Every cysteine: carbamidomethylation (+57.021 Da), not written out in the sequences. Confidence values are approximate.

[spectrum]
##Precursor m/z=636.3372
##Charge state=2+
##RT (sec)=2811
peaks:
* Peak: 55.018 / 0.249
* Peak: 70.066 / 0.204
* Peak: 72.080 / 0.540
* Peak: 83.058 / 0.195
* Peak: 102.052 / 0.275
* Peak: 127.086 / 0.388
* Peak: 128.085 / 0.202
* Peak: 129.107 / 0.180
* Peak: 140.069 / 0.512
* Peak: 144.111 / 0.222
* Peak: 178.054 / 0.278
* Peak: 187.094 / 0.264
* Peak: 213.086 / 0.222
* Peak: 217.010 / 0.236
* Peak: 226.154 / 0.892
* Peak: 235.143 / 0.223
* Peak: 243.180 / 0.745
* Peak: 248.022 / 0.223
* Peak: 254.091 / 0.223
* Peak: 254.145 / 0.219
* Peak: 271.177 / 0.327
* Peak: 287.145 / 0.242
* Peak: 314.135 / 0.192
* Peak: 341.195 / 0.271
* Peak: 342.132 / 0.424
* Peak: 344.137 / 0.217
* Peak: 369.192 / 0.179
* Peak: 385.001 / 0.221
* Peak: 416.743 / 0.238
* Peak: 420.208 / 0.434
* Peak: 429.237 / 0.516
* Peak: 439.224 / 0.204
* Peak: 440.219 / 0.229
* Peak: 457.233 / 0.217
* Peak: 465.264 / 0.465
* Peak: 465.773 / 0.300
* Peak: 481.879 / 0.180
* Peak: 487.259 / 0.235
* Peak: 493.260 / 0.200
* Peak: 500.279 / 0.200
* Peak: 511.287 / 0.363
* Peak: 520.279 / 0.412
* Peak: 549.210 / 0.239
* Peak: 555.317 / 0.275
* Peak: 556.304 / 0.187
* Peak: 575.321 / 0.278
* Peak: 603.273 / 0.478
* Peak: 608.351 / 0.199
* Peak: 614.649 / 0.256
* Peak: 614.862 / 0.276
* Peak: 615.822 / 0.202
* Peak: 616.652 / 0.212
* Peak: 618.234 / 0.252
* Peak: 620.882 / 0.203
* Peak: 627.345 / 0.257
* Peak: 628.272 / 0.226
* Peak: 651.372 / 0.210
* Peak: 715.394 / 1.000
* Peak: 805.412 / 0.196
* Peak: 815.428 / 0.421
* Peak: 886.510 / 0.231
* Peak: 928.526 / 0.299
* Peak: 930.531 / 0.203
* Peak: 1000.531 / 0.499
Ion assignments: 603.273: y5+, 815.428: y7+ +VL, 928.526: y8+ +I, 493.260: y9++ +G, 457.233: b6+, 556.304: b7+ +V, 520.279: y10-NH3++, 439.224: b6-H2O+, 651.372: b8-H2O+, 70.066: imm. P, 72.080: imm. V
Proposed peptides:
1) ASGAGIVLPEDSR 90%
Share of listed intensity explained: 17% | Bond coverage: 5 of 12 | Organism: Haloferax mediterranei | Order not shown by the fragments: A1-A4, P9-R13

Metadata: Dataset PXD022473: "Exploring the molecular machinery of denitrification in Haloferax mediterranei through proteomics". The biological source of the sample is Haloferax mediterranei ATCC 33500. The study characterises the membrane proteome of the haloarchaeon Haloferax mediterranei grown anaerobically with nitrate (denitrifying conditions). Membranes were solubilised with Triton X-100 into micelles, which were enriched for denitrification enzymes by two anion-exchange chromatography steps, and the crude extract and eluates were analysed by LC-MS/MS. Sample conditions: strain: R-4 (ATCC 33500); material: membrane fraction (detergent micelles); genotype: wild type; treatment: anaerobic with 50 mM nitrate (denitrifying); time: 6 days anaerobic incubation; medium: 20% salt water with 0.5% yeast extract; extract: Triton X-100 solubilised membrane proteins; method: reversed-phase peptide LC, positive ESI QTOF, Auto MS/MS. Digestion was done with trypsin. For these spectra the fragmentation method was CID.